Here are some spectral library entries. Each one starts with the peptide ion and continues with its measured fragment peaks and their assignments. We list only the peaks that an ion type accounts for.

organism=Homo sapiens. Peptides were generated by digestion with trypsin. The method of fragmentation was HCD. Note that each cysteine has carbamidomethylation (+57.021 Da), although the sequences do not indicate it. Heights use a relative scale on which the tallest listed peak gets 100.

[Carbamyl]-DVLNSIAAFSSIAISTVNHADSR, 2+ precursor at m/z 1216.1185
230.113: 10 [a2]
256.166: 25 [int(IAA)]
258.108: 100 [b2]
262.151: 64 [y2]
297.156: 16 [int(LNS-H2O)]
315.167: 19 [int(LNS)]
327.203: 11 [int(VLN)]
343.197: 19 [a3]
371.193: 97 [b3]
377.178: 14 [y3]
448.213: 12 [y4]
485.240: 12 [b4]
554.257: 84 [b5-H2O]
572.267: 79 [b5]
585.273: 19 [y5]
667.341: 49 [b6-H2O]
685.351: 18 [b6]
699.317: 23 [y6]
756.388: 38 [b7]
827.427: 10 [b8]
899.436: 16 [y8]
986.465: 50 [y9]
1099.549: 30 [y10]
1170.586: 48 [y11]
1283.674: 16 [y12]
1370.703: 33 [y13]
1457.735: 72 [y14]
1604.806: 51 [y15]
1675.839: 58 [y16]
1746.876: 80 [y17]
1859.977: 10 [y18]
1946.984: 11 [y19]
P(correct): 0.99